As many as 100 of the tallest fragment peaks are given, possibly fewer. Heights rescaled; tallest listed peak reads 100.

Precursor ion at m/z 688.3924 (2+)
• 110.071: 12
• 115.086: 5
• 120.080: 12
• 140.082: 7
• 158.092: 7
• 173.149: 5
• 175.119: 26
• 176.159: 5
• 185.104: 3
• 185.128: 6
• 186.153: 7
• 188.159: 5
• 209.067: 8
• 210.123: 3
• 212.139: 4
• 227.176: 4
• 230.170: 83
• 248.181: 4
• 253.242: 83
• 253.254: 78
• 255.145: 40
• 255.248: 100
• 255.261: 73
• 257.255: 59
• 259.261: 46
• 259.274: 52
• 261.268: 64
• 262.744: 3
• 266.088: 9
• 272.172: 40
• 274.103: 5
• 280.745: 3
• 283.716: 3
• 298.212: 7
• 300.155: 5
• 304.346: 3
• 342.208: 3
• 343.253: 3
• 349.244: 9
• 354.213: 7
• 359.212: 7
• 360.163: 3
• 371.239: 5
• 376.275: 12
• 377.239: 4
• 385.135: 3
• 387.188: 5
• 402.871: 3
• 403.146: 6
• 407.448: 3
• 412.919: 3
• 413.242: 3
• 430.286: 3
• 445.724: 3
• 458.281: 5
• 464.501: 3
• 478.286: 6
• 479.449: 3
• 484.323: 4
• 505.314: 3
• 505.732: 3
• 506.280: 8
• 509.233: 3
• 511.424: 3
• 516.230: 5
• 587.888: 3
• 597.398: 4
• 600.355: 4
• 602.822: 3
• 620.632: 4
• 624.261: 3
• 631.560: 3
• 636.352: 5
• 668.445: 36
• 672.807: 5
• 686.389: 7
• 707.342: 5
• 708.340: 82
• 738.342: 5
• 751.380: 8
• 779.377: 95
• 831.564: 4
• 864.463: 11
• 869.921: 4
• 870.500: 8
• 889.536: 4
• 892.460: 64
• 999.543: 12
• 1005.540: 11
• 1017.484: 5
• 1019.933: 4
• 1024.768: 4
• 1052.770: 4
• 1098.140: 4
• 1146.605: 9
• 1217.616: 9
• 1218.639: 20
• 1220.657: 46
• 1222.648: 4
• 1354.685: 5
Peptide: (+229.16)-FESDALLVPR (99%)
PTMs: a TMT 6/10/11-plex tag on the N-terminus
Elemental formula: C60[13C]4H103N14[15N]O18
Mass error: -0.6 ppm
Explained intensity: 40%
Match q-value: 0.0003
Species: Mytilus galloprovincialis
Observed mass: 1374.770 Da
Fragment assignments:
- y1, 175.12
- y2, 272.17
- y3, 371.24
- y4, 484.32
- y6, 668.45
- y8, 870.50
- y9, 999.54
- b1, 377.24
- b2, 506.28
- b4, 708.34
- b5, 779.38
- b6, 892.46
- b7, 1005.54
- y1-NH3, 158.09
- y2-NH3, 255.15
- y3-NH3, 354.21
- a1, 349.24
- a2, 478.29
- a5, 751.38
- a6, 864.46
- int. SDA, 274.10
- int. ALL, 298.21
- int. DAL, 300.16
- int. SDAL, 387.19
- int. ESDA, 403.15
- int. DALL, 413.24
- imm F, 120.08
- cleaved tag, 230.17

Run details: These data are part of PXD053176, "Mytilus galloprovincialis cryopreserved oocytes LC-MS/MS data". organism=Mytilus galloprovincialis. The study tests how two cryoprotectants, dimethyl sulfoxide and ethylene glycol, affect Mediterranean mussel oocytes, either alone with flash freezing or followed by monitored slow freezing, against seawater controls. Oocytes from four females were split into five treatments. The 20 samples were TMT-labelled and pooled, so each run holds a mix of conditions. Sample details: material: oocytes; multiplexed conditions: seawater control, DMSO 1.5 M, ethylene glycol 1.5 M, each cryoprotectant with flash freezing or monitored slow freezing; fraction: 4. The sample was digested using trypsin. The measurements were made on LTQ Orbitrap Elite.